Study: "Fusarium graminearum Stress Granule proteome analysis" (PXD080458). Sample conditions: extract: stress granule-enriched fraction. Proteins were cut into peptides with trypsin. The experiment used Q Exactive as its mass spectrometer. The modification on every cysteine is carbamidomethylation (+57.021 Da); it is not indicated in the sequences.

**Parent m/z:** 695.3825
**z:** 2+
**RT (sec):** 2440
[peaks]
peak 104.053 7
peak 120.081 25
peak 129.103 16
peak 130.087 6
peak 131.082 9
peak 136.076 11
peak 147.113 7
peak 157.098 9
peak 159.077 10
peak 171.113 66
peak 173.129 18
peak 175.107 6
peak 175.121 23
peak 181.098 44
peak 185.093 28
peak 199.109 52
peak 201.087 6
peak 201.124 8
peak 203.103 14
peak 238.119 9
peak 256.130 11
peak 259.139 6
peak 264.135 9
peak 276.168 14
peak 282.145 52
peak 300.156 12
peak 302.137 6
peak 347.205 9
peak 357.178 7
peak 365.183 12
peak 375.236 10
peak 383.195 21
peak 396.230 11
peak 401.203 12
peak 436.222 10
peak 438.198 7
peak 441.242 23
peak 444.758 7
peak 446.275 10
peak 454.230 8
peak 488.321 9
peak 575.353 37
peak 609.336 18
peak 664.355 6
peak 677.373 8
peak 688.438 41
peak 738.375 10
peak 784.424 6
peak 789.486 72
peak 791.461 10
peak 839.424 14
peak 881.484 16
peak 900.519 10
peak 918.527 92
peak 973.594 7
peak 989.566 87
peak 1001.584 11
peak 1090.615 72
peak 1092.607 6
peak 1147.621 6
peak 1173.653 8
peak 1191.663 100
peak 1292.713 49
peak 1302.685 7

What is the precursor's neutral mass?
Applying (m/z − 1.00728) × 2 yields 1388.750 Da.

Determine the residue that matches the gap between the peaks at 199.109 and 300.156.
The gap amounts to 101.047; the matching residue is threonine (T) at residue mass 101.048.

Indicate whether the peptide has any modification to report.
No.

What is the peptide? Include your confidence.
PTTTAETLSLVTR (almost certain, 99%)

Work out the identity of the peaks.
a2 at 171.113; int. LS-CO at 173.129; int. TT-CO at 175.107; y1 at 175.121; b2-H2O at 181.098; int. TT-H2O at 185.093; b2 at 199.109; int. AE at 201.087; int. LS at 201.124; int. TT at 203.103; y2-NH3 at 259.139; y2 at 276.168; b3-H2O at 282.145; b3 at 300.156; int. TAE at 302.137; y3 at 375.236; b4-H2O at 383.195; b4 at 401.203; b5-H2O at 454.230; y4 at 488.321; y5 at 575.353; y6 at 688.438; y7 at 789.486; y8-H2O at 900.519; y8 at 918.527; y9 at 989.566; y10 at 1090.615; y11-H2O at 1173.653; y11 at 1191.663; y12 at 1292.713

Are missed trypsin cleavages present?
Zero.